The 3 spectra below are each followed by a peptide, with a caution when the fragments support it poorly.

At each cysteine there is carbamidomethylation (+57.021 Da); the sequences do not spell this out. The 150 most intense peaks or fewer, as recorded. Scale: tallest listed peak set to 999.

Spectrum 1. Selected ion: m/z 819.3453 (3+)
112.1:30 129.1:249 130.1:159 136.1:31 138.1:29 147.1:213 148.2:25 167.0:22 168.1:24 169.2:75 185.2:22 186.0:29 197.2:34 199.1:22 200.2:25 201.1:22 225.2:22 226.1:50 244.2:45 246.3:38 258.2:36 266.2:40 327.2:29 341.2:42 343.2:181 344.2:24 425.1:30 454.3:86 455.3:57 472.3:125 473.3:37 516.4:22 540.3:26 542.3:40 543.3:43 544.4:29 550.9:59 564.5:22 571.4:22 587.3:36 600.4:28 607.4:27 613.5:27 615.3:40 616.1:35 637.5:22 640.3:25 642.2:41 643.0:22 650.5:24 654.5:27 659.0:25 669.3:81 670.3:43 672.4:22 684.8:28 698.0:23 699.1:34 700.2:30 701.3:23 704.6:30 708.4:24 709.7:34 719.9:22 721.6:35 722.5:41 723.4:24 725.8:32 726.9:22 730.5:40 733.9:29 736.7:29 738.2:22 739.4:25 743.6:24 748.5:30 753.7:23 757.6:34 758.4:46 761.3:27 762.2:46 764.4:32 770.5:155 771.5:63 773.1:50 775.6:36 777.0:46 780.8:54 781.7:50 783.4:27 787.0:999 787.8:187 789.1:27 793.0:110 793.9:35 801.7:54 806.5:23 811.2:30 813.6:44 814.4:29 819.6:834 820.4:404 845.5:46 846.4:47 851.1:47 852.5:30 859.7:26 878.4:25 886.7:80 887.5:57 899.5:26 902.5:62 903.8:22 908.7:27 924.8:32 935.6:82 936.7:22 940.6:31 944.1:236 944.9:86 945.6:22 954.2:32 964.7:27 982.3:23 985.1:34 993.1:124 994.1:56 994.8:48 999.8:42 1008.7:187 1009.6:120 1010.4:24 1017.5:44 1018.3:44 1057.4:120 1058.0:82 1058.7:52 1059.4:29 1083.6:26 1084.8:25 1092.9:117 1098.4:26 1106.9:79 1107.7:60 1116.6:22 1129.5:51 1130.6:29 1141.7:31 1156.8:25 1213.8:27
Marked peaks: 147.1 y1 +K, 343.2 y3 +PV, 472.3 y4 +E, 587.3 y5 +D, 258.2 b3 +GEA, 543.3 b5 +ER, 935.6 b18(2+), 993.1 b19(2+) +D, 129.1 y1-H2O, 454.3 y4-H2O, 669.3 b7-H3PO4, 886.7 b18-H3PO4(2+), 944.1 b19-H3PO4(2+), 1008.7 b20-H3PO4(2+), 1057.4 b20(2+) or b21-H3PO4(2+), 787.0 p-H3PO4(3+), 473.3 y4 M+1, 670.3 b7-H3PO4 M+1
Peptide call: GEAERGS(ph)GGSSGDELREDDEPVK
Estimated confidence: 0.60
Runners-up: GEAERGSGGSS(ph)GDELREDDEPVK (prob. 0.20); GEAERGSGGS(ph)SGDELREDDEPVK (prob. 0.20)
Same sequence; the site is what is uncertain.

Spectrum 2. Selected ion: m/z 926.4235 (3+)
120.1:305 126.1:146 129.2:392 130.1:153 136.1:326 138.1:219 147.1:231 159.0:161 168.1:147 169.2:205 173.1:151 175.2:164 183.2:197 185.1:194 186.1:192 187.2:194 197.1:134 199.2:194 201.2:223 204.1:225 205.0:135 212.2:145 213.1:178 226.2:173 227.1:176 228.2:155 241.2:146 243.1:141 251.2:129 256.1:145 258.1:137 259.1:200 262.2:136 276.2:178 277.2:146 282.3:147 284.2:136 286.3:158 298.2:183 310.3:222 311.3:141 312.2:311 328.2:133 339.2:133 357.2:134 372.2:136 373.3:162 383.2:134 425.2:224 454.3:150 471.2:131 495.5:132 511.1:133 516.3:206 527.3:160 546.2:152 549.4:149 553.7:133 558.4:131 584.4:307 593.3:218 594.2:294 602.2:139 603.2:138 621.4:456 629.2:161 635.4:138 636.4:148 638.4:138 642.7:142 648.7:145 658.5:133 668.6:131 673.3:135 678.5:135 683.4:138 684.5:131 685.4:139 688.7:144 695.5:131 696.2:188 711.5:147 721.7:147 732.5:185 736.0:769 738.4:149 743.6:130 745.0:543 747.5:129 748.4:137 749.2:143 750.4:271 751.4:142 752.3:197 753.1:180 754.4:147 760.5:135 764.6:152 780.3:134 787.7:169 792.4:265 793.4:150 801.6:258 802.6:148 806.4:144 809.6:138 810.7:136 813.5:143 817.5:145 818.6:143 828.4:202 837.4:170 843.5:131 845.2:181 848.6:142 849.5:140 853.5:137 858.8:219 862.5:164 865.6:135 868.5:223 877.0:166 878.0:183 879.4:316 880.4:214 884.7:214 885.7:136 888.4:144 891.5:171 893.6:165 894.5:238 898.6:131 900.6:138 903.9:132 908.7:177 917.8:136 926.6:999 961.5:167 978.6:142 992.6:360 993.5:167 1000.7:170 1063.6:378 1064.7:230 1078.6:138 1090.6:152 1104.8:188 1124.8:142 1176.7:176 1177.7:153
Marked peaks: 147.1 y1 +K, 310.3 y2 +Y, 425.2 y3 +D, 621.4 y5 +PV, 750.4 y6 +E, 879.4 y7 +E, 992.6 y8 +L, 1063.6 y9 +A, 1176.7 y10 +L, 738.4 y13(2+) +ADL, 745.0 b13(2+), 801.6 b14(2+) +L, 893.6 b16(2+) +LA, 129.2 y1-H2O, 736.0 b13-H2O(2+), 792.4 b14-H2O(2+), 136.1 imm Y, 751.4 y6 M+1, 880.4 y7 M+1, 993.5 y8 M+1, 1177.7 y10 M+1
Peptide call: EHS(ph)SEHVTESVADLLALEEPVDYK
Estimated confidence: 0.50
Runners-up: EHSS(ph)EHVTESVADLLALEEPVDYK (prob. 0.30); EHSSEHVTES(ph)VADLLALEEPVDYK (prob. 0.10); EHSSEHVT(ph)ESVADLLALEEPVDYK (prob. 0.10)
Same sequence; the site is what is uncertain.

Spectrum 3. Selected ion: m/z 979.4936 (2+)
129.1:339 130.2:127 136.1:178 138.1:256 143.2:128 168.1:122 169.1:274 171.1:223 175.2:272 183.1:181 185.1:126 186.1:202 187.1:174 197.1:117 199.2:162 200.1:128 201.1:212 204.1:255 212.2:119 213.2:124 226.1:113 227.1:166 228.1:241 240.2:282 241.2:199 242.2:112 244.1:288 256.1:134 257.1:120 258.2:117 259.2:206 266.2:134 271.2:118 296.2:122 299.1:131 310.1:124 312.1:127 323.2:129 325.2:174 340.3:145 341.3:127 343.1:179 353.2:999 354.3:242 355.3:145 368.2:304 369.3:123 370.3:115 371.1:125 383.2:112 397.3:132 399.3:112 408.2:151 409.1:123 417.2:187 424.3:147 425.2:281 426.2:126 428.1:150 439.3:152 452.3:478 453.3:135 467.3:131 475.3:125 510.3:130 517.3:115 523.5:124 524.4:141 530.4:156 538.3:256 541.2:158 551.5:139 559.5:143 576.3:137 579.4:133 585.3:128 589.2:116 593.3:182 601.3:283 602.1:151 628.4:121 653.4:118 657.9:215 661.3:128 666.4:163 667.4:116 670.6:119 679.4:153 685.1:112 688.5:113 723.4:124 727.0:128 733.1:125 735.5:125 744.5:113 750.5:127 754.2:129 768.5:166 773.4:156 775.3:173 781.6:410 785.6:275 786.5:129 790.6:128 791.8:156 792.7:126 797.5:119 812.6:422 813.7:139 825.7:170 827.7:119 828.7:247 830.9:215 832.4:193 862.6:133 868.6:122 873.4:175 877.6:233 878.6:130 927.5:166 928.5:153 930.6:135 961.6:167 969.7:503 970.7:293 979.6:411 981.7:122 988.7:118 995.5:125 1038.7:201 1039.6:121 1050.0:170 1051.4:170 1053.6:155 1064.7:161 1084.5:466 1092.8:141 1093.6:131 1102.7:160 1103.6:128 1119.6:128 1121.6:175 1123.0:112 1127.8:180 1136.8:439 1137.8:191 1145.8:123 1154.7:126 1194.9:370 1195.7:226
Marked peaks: 175.2 y1 +R, 417.2 y3 +LE, 530.4 y4 +I, 601.3 y5 +A, 688.5 y6 +S, 785.6 y7 +P, 969.7 y9 +PS, 1136.8 y10 +S(ph), 171.1 b2 +LG, 228.1 b3 +G, 299.1 b4 +A, 467.3 b6 +PA, 538.3 b7 +A, 666.4 b8 +Q, 723.4 b9 +G, 1194.9 y12-H3PO4, 781.6 y16-H3PO4(2+), 143.2 a2, 271.2 a4, 368.2 a5, 439.3 a6, 510.3 a7, 786.5 y7 M+1, 1137.8 y10 M+1, 1195.7 y12-H3PO4 M+1
Peptide call: LGGAPAAQGVS(ph)PSPSAILER
Estimated confidence: 0.90
Runners-up: LGGAPAAQGVSPS(ph)PSAILER (prob. 0.10)
Same sequence; the site is what is uncertain.
Formula: C81H137N24O30P

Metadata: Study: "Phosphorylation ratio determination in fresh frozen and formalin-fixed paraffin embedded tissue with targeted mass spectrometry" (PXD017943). The sample derives from Homo sapiens. Data were collected on Orbitrap Fusion Lumos. Fragment m/z values are accurate only to about 0.5.